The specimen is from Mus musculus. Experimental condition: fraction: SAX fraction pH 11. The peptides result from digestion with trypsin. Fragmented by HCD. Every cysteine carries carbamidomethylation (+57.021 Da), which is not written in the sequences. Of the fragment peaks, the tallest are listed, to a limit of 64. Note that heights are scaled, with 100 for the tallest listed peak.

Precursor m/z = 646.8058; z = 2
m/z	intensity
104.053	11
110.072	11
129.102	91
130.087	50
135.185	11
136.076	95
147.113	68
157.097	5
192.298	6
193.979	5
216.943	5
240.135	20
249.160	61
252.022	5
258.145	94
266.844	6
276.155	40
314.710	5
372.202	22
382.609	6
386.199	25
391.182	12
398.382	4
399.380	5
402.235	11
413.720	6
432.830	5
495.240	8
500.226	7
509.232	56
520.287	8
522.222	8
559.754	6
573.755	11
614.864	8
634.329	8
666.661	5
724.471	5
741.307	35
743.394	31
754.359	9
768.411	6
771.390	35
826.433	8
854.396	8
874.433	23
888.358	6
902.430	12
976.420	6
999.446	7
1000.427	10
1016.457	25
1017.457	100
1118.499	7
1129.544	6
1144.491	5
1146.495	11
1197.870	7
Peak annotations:
* 147.113 = y1
* 276.155 = y2
* 391.182 = y3
* 522.222 = y4
* 1016.457 = y8
* 1129.544 = y9
* 520.287 = b4
* 634.329 = b5
* 771.390 = b6
* 386.199 = b6^2
* 902.430 = b7
* 1017.457 = b8
* 509.232 = b8^2
* 1146.495 = b9
* 573.755 = b9^2
* 129.102 = y1-H2O
* 130.087 = y1-NH3
* 258.145 = y2-H2O
* 754.359 = b6-NH3
* 999.446 = b8-H2O
* 1000.427 = b8-NH3
* 500.226 = b8-H2O^2
* 249.160 = a2
* 743.394 = a6
* 874.433 = a7
* 1118.499 = a9
* 495.240 = int(SRNH)
* 104.053 = M immonium
* 110.072 = H immonium
* 136.076 = Y immonium
Interpretation: YLSRNHMDEK (confidence 99%)
Mods: none
Elemental formula: C54H85N17O18S
Calculated mass: 1291.5979 Da
Precursor mass error: -0.7 ppm
Intensity explained: 80%
Observed mass: 1291.597 Da